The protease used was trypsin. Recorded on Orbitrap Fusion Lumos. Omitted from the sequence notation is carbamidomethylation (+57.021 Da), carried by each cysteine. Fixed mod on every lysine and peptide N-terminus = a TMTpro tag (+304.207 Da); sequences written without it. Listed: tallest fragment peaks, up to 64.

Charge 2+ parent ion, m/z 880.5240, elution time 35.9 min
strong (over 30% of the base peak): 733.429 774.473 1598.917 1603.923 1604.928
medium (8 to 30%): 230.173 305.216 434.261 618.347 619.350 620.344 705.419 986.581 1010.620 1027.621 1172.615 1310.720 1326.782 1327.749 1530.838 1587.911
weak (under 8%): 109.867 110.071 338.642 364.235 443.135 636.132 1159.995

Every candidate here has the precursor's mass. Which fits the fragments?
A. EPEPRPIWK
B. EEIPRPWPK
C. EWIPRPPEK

EWIPRPPEK, candidate C. b and y ion matches: 2 for A, 2 for B and 7 for C.

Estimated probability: 0.99
Assignments:
* 774.473 = y4
* 1027.621 = y6 +PR
* 1326.782 = y8 +WI
* 434.261 = b1 +E
* 620.344 = b2 +W
* 733.429 = b3 +I
* 986.581 = b5 +PR
* 1010.620 = y6-NH3
* 705.419 = a3
* 305.216 = tag ion